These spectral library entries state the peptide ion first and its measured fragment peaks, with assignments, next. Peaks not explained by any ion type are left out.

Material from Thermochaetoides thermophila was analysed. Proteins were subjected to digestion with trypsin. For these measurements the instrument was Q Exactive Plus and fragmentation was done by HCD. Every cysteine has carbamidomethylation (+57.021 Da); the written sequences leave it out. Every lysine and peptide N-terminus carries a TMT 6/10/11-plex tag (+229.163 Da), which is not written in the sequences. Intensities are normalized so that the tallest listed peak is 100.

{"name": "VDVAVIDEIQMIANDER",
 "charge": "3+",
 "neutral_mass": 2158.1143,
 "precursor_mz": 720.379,
 "mz": [101.070, 102.055, 175.118, 229.117, 230.170, 242.149, 245.076, 304.160, 328.185, 358.159, 444.264, 479.722, 533.229, 543.334, 604.267, 614.369, 685.440, 713.438, 717.351, 826.521, 848.391, 941.548, 958.442, 959.424, 976.449, 1070.590, 1089.535, 1183.674, 1333.610],
 "RelativeIntensity": [4, 8, 14, 16, 6, 7, 19, 43, 6, 11, 9, 5, 15, 15, 45, 68, 5, 100, 44, 27, 47, 35, 5, 21, 41, 67, 9, 9, 5],
 "ann": ["imm. Q", "imm. E", "y1", "ID internal", "cleaved tag", "IQ internal", "DE internal", "y2", "VID internal", "IDE internal", "b2", "y8-18(2+)", "y4", "b3", "y5", "b4", "a5", "b5", "y6", "b6", "y7", "b7", "y8-18", "y8-17", "y8", "b8", "y9", "b9", "y11"]}
Probability correct: 99%

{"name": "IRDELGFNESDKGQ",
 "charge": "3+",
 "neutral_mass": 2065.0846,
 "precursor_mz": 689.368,
 "mz": [120.080, 230.170, 307.694, 372.215, 457.269, 530.802, 561.355, 587.824, 652.345, 676.381, 683.363, 683.693, 726.397, 753.374, 763.414, 892.455, 896.504, 913.533, 923.496, 1006.500, 1060.598],
 "RelativeIntensity": [24, 59, 27, 19, 15, 18, 52, 31, 41, 24, 36, 100, 14, 48, 61, 28, 24, 16, 18, 19, 16],
 "ann": ["imm. F", "cleaved tag", "b3(2+)", "b4(2+)", "b6(2+)", "b7(2+)", "y3", "b8(2+)", "b9(2+)", "y4", "p-18(3+)", "p-17(3+)", "b4-17", "b11(2+)", "y5", "y6", "b6-17", "b6", "b12-17(2+)", "y7", "b7"]}
Probability correct: 99%